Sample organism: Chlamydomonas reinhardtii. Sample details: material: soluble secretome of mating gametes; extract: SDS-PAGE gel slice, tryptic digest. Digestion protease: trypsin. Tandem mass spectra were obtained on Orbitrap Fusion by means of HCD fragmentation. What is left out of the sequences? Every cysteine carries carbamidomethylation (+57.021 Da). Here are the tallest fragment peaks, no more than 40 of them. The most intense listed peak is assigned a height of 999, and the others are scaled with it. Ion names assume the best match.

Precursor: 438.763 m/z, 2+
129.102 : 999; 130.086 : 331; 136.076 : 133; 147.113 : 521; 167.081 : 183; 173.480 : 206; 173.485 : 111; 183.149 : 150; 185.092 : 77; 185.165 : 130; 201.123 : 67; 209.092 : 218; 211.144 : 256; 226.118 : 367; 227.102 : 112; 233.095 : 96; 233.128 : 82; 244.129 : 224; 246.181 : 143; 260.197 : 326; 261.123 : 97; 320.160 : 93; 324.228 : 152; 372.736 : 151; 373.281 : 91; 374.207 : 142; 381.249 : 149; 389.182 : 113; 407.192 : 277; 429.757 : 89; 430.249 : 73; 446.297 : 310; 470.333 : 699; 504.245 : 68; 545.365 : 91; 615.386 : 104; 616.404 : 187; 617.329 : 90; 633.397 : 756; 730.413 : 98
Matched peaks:
147.11,y1
260.20,y2
373.28,y3
470.33,y4
633.40,y5
381.25,y6++
244.13,b2
407.19,b3
504.25,b4
617.33,b5
730.41,b6
129.10,y1-H2O
130.09,y1-NH3
372.74,y6-NH3++
226.12,b2-H2O
227.10,b2-NH3
389.18,b3-H2O
429.76,p-H2O++
430.25,p-NH3++
183.15,int PL-CO
211.14,int PL
233.13,int YP-CO
261.12,int YP
324.23,int PLL
374.21,int YPL
136.08,Imm-Y
Best hit: DKYPLLK, probability 0.99
Mods: none | Molecular formula: C42H69N9O11 | Explained intensity: 76% | Backbone bonds with an ion: 6 of 6 | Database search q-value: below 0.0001 | Organism: Chlamydomonas reinhardtii | Residues whose order the peaks leave open: none